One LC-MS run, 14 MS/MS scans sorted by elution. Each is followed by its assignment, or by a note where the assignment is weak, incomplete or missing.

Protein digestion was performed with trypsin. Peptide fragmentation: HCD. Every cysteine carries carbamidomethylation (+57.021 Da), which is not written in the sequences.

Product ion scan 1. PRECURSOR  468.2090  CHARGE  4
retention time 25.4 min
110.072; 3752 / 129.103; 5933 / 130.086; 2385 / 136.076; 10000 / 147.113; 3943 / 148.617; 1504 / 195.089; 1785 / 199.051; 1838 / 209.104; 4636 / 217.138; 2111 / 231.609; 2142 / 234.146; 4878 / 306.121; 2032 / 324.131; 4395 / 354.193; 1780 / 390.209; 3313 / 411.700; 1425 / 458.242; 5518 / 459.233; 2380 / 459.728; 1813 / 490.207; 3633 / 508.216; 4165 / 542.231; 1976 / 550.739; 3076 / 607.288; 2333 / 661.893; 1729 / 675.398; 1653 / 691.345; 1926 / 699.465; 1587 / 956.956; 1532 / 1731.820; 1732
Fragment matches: 147.113: y1 +K; 234.146: y2 +S; 550.739: y11²⁺; 209.104: b2 +HA; 324.131: b3 +D; 508.216: b5 +PS; 607.288: b6 +V; 129.103: y1-H2O; 130.086: y1-NH3; 195.089: y4-NH3²⁺; 542.231: y11-NH3²⁺; 306.121: b3-H2O; 490.207: b5-H2O; 110.072: Imm-H; 136.076: Imm-Y
Putative peptide: HADPSVYGGNHNNTGDSK
Probability correct: 90%

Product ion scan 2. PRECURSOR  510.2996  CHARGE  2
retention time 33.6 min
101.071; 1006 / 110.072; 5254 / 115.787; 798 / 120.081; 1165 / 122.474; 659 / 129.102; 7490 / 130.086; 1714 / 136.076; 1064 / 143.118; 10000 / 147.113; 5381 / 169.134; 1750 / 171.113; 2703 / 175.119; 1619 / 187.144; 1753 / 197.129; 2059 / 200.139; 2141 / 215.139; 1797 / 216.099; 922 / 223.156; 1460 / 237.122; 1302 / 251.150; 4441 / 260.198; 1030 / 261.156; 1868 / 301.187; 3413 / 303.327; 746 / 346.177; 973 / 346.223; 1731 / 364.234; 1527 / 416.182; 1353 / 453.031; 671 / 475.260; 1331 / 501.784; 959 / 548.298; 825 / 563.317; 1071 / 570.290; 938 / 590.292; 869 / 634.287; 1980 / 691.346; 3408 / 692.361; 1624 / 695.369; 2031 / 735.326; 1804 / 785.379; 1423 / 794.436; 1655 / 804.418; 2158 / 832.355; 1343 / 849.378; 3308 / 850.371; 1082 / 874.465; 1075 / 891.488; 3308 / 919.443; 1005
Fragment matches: 147.113: y1 +K; 261.156: y2 +N; 548.298: y5 +STV; 695.369: y6 +F; 794.436: y7 +V; 891.488: y8 +P; 129.102: y1-H2O; 130.086: y1-NH3; 874.465: y8-NH3; 501.784: p-NH3²⁺; 120.081: Imm-F
Putative peptide: KPVFSTVNK
Probability correct: 95%

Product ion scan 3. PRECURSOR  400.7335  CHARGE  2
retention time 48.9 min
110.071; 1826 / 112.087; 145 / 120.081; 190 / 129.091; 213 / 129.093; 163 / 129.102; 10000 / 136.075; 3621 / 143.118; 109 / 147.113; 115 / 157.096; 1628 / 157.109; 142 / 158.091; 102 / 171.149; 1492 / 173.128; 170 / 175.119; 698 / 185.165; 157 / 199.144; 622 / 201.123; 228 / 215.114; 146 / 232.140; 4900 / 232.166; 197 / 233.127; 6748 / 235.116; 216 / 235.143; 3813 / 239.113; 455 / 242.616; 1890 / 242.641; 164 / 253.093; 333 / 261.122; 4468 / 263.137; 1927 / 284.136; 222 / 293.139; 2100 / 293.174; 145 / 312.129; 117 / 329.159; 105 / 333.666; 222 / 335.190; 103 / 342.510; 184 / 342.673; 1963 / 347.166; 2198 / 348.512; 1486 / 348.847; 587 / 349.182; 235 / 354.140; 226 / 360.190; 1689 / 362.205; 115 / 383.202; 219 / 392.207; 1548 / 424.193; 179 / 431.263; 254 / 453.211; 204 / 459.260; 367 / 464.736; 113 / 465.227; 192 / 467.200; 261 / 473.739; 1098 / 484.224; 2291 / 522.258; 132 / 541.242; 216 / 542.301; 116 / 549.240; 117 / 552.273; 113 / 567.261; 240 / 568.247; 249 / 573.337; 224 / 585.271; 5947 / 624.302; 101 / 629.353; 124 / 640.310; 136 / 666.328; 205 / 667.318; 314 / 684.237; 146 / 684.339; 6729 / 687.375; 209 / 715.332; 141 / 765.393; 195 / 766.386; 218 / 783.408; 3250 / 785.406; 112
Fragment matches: none made
Putative peptide: unknown

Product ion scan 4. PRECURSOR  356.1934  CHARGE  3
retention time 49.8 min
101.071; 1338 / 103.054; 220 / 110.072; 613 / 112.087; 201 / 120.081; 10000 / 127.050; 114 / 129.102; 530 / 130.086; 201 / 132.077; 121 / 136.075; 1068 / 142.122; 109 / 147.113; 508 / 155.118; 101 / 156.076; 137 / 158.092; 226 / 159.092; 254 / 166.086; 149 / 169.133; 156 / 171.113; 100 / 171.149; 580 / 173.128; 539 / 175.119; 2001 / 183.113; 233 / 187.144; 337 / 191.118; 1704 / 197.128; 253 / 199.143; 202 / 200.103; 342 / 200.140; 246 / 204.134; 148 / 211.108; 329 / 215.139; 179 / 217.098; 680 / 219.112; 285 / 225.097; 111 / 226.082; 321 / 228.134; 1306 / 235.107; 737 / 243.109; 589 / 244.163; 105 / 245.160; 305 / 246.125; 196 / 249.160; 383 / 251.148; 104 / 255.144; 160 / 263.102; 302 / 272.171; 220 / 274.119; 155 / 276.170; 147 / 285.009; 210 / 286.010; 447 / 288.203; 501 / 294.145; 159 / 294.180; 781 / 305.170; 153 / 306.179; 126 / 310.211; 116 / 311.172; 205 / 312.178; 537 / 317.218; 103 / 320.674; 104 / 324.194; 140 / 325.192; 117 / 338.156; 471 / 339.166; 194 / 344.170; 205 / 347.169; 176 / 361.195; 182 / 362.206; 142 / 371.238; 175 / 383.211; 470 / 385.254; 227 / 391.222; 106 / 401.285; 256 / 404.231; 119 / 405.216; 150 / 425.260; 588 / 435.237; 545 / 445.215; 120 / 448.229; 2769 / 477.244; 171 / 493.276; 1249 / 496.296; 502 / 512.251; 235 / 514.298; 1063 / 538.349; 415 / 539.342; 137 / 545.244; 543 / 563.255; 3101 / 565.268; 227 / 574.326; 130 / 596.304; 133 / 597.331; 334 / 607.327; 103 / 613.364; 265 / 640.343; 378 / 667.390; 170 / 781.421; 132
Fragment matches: 175.119: y1 +R; 312.178: y2 +H; 383.211: y3 +A; 512.251: y4 +E; 640.343: y5 +K; 320.674: y5²⁺; 200.103: b2 +AQ; 158.092: y1-NH3; 101.071: Imm-Q; 110.072: Imm-H; 112.087: Imm-R-NH3
Putative peptide: AQNLKEAHR
Probability correct: 40%

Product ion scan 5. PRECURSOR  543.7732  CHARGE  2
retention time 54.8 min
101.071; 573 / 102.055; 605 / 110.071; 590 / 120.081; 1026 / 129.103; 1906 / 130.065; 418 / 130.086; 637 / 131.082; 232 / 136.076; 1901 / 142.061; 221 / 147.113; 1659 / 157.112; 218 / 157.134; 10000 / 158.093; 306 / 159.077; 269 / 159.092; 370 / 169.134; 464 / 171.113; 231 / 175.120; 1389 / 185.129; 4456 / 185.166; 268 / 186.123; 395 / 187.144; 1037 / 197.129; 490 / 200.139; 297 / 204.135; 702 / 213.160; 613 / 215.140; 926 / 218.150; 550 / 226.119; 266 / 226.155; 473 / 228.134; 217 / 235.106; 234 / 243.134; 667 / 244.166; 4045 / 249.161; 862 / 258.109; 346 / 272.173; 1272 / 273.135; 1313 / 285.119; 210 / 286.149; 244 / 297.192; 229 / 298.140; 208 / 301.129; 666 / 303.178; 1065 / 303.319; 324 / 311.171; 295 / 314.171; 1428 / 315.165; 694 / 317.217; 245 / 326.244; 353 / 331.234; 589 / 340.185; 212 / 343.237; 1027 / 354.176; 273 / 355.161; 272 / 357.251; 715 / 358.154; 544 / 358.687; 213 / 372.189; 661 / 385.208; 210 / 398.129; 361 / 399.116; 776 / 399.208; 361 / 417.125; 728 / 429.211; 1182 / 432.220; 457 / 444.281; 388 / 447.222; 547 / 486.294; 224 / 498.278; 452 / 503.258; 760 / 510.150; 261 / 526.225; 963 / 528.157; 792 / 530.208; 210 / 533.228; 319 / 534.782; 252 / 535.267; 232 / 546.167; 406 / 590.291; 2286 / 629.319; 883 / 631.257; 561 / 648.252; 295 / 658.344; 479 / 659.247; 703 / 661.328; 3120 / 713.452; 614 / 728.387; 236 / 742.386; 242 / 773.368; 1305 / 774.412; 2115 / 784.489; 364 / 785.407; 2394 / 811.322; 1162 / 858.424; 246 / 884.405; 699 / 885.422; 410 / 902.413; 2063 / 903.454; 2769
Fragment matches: none made
Putative peptide: unidentified

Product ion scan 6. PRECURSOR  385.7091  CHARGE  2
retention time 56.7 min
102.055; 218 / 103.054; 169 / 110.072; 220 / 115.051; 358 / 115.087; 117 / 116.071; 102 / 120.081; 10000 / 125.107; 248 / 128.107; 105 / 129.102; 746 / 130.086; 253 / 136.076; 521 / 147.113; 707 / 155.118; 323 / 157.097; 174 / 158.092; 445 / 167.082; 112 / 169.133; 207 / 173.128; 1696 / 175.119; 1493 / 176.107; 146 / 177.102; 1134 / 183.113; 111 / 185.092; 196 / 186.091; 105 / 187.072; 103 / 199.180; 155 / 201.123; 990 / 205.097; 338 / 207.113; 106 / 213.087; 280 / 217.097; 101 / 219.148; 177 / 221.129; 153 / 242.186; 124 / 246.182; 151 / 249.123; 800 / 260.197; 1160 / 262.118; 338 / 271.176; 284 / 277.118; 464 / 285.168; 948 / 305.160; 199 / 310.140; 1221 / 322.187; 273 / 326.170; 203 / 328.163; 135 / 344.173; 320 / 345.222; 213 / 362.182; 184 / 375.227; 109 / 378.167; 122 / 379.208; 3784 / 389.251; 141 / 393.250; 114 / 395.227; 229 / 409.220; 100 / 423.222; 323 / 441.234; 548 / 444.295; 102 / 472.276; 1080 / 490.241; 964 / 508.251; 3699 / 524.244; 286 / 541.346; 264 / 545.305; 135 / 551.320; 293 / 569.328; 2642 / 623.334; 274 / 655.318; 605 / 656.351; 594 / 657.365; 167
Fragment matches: none made
Putative peptide: no reliable match

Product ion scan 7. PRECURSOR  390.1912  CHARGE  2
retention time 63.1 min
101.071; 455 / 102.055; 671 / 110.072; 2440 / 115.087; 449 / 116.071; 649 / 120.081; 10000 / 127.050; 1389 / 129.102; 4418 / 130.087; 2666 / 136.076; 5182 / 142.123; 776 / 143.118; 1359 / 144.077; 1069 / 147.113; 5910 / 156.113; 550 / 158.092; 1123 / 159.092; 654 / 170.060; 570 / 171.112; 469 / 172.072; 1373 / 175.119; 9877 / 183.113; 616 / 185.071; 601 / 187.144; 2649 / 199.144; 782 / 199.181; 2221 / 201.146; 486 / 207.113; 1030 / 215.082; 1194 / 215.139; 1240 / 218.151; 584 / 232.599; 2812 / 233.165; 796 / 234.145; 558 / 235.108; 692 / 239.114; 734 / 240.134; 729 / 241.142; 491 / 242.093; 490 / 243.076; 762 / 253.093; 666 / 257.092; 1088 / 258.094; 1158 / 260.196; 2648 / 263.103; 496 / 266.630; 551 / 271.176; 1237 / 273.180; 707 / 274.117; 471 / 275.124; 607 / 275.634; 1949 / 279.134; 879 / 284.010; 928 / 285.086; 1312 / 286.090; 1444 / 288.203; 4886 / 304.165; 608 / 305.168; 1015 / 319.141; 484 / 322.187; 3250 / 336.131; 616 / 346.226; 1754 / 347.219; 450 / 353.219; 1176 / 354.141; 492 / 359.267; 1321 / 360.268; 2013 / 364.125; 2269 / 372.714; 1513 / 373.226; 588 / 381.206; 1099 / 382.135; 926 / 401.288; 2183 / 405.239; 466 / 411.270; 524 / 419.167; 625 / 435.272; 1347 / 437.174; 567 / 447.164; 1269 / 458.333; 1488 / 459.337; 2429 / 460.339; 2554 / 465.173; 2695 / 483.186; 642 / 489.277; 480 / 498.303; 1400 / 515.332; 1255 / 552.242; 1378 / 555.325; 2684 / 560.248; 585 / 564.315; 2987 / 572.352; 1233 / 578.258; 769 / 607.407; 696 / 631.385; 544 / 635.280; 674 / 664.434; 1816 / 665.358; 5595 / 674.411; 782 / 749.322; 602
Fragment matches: none made
Putative peptide: unknown

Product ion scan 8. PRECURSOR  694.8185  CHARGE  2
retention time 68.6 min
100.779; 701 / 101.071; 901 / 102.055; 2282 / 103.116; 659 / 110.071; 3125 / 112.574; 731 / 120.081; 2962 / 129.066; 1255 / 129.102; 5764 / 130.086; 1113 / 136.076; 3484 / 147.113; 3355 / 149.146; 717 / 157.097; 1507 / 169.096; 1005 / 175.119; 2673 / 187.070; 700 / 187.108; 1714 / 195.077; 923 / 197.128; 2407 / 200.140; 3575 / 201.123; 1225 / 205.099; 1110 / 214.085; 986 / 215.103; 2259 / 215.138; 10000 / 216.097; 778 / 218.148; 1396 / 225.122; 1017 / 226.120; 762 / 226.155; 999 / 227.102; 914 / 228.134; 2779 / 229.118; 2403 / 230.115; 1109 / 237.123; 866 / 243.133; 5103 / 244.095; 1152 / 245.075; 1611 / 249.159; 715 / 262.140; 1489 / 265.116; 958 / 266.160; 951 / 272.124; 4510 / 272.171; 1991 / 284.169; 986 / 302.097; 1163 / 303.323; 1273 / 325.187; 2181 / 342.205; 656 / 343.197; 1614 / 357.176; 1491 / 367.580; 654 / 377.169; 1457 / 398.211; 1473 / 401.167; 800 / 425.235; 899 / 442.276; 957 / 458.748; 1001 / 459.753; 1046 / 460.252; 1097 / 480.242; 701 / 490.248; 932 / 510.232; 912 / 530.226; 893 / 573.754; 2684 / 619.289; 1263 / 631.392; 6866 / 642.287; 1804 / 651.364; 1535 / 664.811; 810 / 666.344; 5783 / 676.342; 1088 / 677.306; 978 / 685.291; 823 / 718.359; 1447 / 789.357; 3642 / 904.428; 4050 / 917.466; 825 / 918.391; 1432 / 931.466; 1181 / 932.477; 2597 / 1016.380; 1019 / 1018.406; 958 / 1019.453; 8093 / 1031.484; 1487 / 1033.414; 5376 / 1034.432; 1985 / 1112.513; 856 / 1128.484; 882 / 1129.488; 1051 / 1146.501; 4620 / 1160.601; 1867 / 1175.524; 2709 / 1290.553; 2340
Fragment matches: 147.113: y1 +K; 284.169: y2 +H; 398.211: y3 +N; 642.287: y5 +DE; 789.357: y6 +F; 918.391: y7 +E; 1033.414: y8 +D; 1146.501: y9 +L; 573.754: y9²⁺; 243.133: b2 +EI; 129.102: y1-H2O; 130.086: y1-NH3; 266.160: y2-H2O; 510.232: y4-NH3; 1016.380: y8-NH3; 1128.484: y9-H2O; 1129.488: y9-NH3; 225.122: b2-H2O; 102.055: a1; 215.138: a2; 110.071: Imm-H; 120.081: Imm-F
Putative peptide: EILDEFDENHK
Probability correct: 99%
Probably mixed in: VDGVDGEVELDDK/2 at m/z 695.32, with 215.103: b2; 262.140: y2; 272.124: b3; 490.248: y4; 619.289: y5; 718.359: y6; 1019.453: y9

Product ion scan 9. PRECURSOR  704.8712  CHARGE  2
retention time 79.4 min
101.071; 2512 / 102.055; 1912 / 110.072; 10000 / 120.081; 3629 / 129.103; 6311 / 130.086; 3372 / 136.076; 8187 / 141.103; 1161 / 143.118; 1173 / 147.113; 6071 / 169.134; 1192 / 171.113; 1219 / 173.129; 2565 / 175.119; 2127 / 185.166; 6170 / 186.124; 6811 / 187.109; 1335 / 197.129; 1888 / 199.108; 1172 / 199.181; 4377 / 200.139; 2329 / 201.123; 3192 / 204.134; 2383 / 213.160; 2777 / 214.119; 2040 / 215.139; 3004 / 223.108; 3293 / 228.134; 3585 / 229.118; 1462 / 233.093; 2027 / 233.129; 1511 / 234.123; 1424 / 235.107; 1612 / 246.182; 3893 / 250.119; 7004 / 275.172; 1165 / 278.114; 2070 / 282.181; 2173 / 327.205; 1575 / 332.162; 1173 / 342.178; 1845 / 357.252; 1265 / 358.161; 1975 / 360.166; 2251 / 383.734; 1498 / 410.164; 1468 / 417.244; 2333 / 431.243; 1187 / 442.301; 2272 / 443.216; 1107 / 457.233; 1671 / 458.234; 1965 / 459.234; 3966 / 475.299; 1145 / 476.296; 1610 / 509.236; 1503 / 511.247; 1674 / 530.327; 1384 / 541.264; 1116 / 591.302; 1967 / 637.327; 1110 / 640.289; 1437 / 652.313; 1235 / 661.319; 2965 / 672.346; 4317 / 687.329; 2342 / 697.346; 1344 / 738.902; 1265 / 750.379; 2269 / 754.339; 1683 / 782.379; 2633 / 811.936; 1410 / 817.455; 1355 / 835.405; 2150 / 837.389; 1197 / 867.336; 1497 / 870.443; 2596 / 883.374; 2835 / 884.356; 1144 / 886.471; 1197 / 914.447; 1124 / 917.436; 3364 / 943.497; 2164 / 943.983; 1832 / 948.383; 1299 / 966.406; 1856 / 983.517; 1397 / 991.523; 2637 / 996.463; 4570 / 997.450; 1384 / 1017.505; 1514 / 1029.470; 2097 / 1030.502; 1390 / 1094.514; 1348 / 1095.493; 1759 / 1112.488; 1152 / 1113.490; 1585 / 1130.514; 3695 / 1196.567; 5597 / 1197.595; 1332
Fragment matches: 147.113: y1 +K; 511.247: y4 +NYS; 640.289: y5 +E; 754.339: y6 +N; 883.374: y7 +E; 996.463: y8 +L; 1196.567: y10 +SI; 213.160: b2 +VI; 129.103: y1-H2O; 130.086: y1-NH3; 282.181: b3-H2O; 185.166: a2; 102.055: Imm-E; 136.076: Imm-Y
Putative peptide: VISILENENYSK
Probability correct: 95%

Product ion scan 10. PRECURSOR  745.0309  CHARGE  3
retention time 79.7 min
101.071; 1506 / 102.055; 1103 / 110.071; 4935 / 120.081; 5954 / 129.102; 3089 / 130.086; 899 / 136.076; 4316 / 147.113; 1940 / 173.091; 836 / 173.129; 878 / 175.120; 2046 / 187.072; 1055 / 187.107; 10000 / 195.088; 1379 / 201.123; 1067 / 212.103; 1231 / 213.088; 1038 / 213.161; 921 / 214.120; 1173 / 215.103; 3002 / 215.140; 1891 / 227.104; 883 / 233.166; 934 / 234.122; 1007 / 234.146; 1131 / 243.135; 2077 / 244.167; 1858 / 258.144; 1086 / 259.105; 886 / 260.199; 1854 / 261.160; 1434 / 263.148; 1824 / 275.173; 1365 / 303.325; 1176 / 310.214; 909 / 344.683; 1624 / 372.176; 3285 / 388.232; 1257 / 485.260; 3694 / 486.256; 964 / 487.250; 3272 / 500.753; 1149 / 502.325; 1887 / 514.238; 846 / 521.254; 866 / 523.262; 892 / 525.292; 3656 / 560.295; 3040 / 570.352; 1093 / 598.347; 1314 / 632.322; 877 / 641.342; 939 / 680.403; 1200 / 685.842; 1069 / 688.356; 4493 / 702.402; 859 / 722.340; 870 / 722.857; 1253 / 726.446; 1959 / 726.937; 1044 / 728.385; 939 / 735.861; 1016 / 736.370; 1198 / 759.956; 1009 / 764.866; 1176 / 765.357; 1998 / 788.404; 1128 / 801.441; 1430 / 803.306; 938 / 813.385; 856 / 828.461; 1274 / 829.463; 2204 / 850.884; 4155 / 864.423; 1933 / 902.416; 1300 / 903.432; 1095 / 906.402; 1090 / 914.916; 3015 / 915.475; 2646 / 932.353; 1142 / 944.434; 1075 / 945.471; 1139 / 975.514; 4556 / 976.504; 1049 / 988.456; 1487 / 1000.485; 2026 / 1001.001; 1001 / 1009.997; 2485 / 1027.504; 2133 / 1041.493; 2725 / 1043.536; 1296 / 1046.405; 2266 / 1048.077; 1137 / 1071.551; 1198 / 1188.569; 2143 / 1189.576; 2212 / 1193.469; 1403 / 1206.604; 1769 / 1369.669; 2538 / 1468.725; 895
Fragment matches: 175.120: y1 +R; 388.232: y3 +NV; 525.292: y4 +H; 263.148: y4²⁺; 688.356: y5 +Y; 344.683: y5²⁺; 801.441: y6 +L; 915.475: y7 +N; 1043.536: y8 +Q; 1206.604: y9 +Y; 1369.669: y10 +Y; 1468.725: y11 +V; 945.471: y15²⁺; 1009.997: y16²⁺ +E; 215.103: b2 +DV; 765.357: b7; 864.423: b8 +V; 1027.504: b9 +Y; 514.238: b9²⁺; 1189.576: y9-NH3; 1001.001: y16-H2O²⁺; 764.866: b13-NH3²⁺; 914.916: b15-NH3²⁺; 187.107: a2; 101.071: Imm-Q; 102.055: Imm-E; 110.071: Imm-H; 136.076: Imm-Y
Putative peptide: DVEGLNHVYYQNLYHNVR
Probability correct: 99%

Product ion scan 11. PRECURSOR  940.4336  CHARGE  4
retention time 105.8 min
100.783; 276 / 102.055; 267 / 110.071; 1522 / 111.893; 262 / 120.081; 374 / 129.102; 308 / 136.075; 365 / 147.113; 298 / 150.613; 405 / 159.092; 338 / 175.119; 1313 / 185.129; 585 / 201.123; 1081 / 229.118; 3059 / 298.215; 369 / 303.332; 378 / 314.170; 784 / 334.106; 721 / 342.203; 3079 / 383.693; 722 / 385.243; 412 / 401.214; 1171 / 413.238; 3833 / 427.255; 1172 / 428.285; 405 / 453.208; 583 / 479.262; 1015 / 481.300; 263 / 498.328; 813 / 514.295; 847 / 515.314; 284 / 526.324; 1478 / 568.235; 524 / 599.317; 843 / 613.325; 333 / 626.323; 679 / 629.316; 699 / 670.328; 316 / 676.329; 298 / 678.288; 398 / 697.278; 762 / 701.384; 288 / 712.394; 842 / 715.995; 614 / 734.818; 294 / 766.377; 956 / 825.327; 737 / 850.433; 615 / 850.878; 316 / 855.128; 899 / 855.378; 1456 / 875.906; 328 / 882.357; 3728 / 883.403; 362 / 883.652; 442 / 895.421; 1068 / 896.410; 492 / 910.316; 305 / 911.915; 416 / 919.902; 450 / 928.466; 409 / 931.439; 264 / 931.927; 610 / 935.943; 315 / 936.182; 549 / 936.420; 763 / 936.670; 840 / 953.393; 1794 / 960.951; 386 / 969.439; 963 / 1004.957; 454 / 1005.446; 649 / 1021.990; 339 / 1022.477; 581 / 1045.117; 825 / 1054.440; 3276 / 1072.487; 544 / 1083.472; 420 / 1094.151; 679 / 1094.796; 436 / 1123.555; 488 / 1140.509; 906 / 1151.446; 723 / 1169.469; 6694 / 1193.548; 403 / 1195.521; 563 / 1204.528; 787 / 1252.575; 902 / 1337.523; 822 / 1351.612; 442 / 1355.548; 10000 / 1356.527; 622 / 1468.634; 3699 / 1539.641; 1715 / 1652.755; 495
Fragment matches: 175.119: y1 +R; 401.214: y3 +PE; 514.295: y4 +I; 629.316: y5 +D; 766.377: y6 +H; 383.693: y6²⁺; 895.421: y7 +E; 1123.555: y9 +EV; 1252.575: y10 +E; 676.329: y11²⁺ +V; 919.902: y15²⁺; 969.439: y16²⁺ +V; 1004.957: y17²⁺ +A; 715.995: y18³⁺ +H; 1195.521: y20²⁺ +DE; 1045.117: y27³⁺; 1094.151: y28³⁺ +F; 855.128: y29⁴⁺ +H; 883.403: y30⁴⁺ +L; 229.118: b2 +DI; 342.203: b3 +L; 479.262: b4 +H; 626.323: b5 +F; 875.906: b15²⁺; 960.951: b17²⁺ +AV; 1204.528: b21²⁺; 201.123: a2; 935.943: p-H2O⁴⁺; 936.182: p-NH3⁴⁺; 102.055: Imm-E; 110.071: Imm-H; 120.081: Imm-F; 855.378: y29⁴⁺+i; 883.652: y30⁴⁺+i
Putative peptide: DILHFTEGQNTLDEHAVDENEVEEVEHDIPER
Probability correct: 99%
Probably mixed in: VELALWDTAGQEDYDR/2 at m/z 940.94, with 413.238: b4; 453.208: y3; 526.324: b5; 568.235: y4; 697.278: y5; 882.357: y7; 953.393: y8; 1054.440: y9; 1169.469: y10; 1355.548: y11; 1468.634: y12; 1652.755: y14

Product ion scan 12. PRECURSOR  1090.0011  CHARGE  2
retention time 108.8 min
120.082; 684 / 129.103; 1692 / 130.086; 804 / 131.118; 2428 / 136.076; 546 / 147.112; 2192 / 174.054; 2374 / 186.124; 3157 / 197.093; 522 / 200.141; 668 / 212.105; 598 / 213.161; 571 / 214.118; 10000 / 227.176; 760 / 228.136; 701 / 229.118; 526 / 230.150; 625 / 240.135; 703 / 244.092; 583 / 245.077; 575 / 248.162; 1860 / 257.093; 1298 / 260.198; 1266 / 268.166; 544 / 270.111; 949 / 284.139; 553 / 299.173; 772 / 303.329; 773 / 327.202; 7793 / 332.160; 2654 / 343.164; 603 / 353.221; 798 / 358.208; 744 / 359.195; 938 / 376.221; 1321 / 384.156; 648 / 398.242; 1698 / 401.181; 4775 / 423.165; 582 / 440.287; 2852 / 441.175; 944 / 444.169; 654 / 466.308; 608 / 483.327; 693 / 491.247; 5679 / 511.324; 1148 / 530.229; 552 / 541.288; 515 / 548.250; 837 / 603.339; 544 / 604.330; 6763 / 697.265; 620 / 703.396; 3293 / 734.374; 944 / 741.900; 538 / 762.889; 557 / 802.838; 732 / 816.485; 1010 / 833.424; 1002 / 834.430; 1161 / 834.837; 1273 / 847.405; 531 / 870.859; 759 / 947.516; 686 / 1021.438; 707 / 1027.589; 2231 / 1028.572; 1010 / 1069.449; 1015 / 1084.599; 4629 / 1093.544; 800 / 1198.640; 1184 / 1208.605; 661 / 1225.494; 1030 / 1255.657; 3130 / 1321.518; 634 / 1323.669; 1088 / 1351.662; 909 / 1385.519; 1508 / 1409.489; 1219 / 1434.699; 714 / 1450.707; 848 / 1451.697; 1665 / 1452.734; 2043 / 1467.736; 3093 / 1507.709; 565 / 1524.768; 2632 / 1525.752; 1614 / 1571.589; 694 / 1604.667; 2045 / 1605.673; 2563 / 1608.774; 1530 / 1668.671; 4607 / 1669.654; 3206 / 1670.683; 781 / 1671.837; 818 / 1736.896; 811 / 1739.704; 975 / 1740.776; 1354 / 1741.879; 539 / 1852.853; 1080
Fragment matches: 147.112: y1 +K; 260.198: y2 +I; 1225.494: y10; 1385.519: y11 +C; 1571.589: y12 +W; 1668.671: y13 +P; 834.837: y13²⁺; 1739.704: y14 +A; 214.118: b2 +NV; 327.202: b3 +I; 440.287: b4 +L; 511.324: b5 +A; 129.103: y1-H2O; 130.086: y1-NH3; 1604.667: y13-CH4SO; 802.838: y13-CH4SO²⁺; 197.093: b2-NH3; 1093.544: b10-NH3; 1740.776: b15-CH4SO; 186.124: a2; 483.327: a5; 444.169: PWC internal; 1605.673: y13-CH4SO+i
Putative peptide: NVILAPWCGVM[+15.9949]ECEEDIK
Probability correct: 99%

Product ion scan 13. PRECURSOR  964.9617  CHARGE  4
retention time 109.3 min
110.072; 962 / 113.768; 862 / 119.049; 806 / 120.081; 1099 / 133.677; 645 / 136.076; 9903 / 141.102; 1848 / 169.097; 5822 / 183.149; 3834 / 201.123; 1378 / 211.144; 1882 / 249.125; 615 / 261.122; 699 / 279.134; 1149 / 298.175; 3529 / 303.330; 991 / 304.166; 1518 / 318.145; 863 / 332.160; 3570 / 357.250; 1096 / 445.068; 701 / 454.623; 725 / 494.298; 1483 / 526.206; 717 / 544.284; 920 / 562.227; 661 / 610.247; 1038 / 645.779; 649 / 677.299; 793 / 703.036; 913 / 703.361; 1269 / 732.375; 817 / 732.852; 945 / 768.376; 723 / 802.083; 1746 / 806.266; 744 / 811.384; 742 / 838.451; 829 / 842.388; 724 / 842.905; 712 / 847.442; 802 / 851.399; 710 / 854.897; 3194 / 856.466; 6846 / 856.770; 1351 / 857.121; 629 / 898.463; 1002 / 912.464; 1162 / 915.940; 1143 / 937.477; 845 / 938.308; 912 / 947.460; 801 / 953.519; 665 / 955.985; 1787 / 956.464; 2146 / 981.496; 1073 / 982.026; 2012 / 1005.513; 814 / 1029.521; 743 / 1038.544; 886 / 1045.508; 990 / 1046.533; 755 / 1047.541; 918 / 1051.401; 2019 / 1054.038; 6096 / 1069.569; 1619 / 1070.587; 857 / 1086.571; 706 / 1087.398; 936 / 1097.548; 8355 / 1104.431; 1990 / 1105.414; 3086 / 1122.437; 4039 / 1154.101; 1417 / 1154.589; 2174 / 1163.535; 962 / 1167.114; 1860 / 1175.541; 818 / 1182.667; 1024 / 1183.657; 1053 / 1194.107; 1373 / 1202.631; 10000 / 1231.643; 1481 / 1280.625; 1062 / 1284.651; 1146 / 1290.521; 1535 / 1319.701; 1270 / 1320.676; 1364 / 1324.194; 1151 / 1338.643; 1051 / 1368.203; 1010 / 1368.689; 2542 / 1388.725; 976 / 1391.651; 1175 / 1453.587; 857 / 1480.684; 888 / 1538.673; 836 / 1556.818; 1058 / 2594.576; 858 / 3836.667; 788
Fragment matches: 494.298: y4; 856.466: y7 +PHQ; 1069.569: y9 +NV; 1182.667: y10 +I; 1319.701: y11 +H; 898.463: y15²⁺; 955.985: y16²⁺ +D; 1005.513: y17²⁺ +V; 1054.038: y18²⁺ +P; 703.036: y18³⁺; 1097.548: y19²⁺ +S; 1154.101: y20²⁺ +I; 1202.631: y21²⁺ +P; 802.083: y21³⁺; 1368.203: y24²⁺ +PAY; 912.464: y24³⁺; 938.308: b9; 1051.401: b10 +L; 1122.437: b11 +A; 1290.521: b13 +PA; 1453.587: b14 +Y; 838.451: y7-H2O; 947.460: y16-NH3²⁺; 1045.508: y18-NH3²⁺; 1194.107: y21-NH3²⁺; 806.266: b8-H2O; 1104.431: b11-H2O; 1105.414: b11-NH3; 141.102: AP-CO internal; 169.097: AP internal; 183.149: PI-CO internal; 201.123: IS internal; 211.144: PI internal; 261.122: YP internal; 298.175: PIS internal; 332.160: PAY internal; 110.072: Imm-H; 120.081: Imm-F; 136.076: Imm-Y
Putative peptide: DGSDTCTSNLAPAYPISPVDNFNTHINVPHQFISK
Probability correct: 90%

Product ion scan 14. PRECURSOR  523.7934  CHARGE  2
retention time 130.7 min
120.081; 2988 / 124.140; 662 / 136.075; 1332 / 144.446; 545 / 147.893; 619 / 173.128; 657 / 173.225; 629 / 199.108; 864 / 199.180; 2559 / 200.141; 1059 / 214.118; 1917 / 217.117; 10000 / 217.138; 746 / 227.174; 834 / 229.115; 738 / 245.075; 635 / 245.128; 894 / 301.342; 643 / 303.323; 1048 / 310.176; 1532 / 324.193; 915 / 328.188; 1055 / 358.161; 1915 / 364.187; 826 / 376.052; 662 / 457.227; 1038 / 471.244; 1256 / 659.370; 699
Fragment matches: none made
Putative peptide: no confident match